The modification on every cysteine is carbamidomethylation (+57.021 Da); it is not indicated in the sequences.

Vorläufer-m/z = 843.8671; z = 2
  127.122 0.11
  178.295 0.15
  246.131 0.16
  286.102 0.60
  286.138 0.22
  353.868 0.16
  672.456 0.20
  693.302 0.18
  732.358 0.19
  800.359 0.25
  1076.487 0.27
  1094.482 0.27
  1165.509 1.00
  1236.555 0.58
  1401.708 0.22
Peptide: DSTFAACLQEDNSTK (0.90)
Modified residues: only the fixed ones | Molecular formula: C68H107N19O29S | Theoretical neutral mass: 1685.7203 Da | Precursor error: -0.4 ppm | Bond coverage: 4 of 14 | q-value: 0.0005 | Observed mass: 1685.720 Da | Order not shown by the fragments: D1-F4, C7-Q9, E10-K15
Peaks accounted for:
  127.122 0.11 [n/a]
  178.295 0.15 [n/a]
  246.131 0.16 [n/a]
  286.102 0.60 [b(3)-H2O]
  286.138 0.22 [n/a]
  353.868 0.16 [n/a]
  672.456 0.20 [n/a]
  693.302 0.18 [y(6)]
  732.358 0.19 [n/a]
  800.359 0.25 [n/a]
  1076.487 0.27 [y(9)-H2O]
  1094.482 0.27 [y(9)]
  1165.509 1.00 [y(10)]
  1236.555 0.58 [y(11)]
  1401.708 0.22 [n/a]

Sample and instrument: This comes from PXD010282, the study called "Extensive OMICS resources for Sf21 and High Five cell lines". Species in the dataset: Spodoptera frugiperda and Trichoplusia ni. Protease for the digest: trypsin. The peak lists were processed by MaxQuant, which moves fragments of known charge to their 1+ m/z.